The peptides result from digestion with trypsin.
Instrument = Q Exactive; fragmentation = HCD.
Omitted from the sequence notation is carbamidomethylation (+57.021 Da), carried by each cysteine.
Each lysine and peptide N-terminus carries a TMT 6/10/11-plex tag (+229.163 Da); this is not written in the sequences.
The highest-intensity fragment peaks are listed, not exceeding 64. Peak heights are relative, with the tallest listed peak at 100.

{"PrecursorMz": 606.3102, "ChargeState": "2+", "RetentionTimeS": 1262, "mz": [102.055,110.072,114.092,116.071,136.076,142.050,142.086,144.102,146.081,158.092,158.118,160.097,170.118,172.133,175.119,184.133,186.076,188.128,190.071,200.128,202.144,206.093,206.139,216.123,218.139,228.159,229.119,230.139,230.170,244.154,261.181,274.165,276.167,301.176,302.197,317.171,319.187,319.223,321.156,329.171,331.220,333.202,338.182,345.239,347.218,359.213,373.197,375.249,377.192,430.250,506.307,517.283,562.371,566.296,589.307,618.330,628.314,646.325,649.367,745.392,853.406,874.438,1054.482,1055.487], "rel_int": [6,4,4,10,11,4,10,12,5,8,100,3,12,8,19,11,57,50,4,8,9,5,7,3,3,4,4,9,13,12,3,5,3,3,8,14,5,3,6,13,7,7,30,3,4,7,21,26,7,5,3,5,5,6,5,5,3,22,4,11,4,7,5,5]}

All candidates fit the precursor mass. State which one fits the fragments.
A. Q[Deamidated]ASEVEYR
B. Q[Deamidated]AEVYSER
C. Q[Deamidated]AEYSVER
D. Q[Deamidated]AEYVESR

Best fit: A

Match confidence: firm, 99%
Explained peaks: 102.055 [imm E] | 136.076 [imm Y] | 158.092 [y1-NH3] | 175.119 [y1] | 230.170 [cleaved tag] | 321.156 [y2-NH3] | 331.220 [a1] | 338.182 [y2] | 359.213 [b1] | 430.250 [b2] | 517.283 [b3] | 566.296 [y4] | 618.330 [a4] | 628.314 [b4-H2O] | 646.325 [b4] | 745.392 [b5] | 853.406 [y7] | 874.438 [b6]